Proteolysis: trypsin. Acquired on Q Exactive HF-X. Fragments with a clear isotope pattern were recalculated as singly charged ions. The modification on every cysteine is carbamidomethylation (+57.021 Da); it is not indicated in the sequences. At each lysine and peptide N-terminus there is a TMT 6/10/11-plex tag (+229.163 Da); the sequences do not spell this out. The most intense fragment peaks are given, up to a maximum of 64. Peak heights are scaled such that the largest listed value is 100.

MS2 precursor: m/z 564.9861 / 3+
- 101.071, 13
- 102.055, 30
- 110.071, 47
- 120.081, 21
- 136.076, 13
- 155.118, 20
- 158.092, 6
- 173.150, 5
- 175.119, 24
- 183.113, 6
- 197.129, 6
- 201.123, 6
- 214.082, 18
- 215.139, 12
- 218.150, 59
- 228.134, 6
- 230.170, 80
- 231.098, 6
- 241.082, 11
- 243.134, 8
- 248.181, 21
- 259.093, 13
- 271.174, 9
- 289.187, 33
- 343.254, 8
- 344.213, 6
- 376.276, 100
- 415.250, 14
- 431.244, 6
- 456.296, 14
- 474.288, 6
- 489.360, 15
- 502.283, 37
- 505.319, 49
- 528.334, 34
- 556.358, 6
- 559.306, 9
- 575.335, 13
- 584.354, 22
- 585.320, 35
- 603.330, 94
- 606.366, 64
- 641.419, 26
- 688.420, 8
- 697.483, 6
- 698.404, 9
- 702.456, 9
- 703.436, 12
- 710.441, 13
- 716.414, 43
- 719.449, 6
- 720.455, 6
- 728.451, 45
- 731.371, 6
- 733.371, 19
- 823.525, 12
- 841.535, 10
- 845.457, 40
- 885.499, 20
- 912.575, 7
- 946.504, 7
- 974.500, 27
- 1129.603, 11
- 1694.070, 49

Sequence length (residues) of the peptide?
12 residues in total.

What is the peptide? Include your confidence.
* SGGATIEELTEK, probability 0.99

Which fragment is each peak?
102.055 is E immonium; 230.170 is cleaved tag; 376.276 is y1; 431.244 is b3; 474.288 is a4; 502.283 is b4; 505.319 is y2; 559.306 is precursor-NH3+++; 575.335 is a5; 585.320 is b5-H2O; 603.330 is b5; 606.366 is y3; 688.420 is a6; 698.404 is b6-H2O; 716.414 is b6; 719.449 is y4; 845.457 is b7; 946.504 is a8; 974.500 is b8

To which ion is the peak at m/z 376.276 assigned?
mz=376.276; ion=y1; description=the last residue (K), charge 1+

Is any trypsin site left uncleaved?
There are none.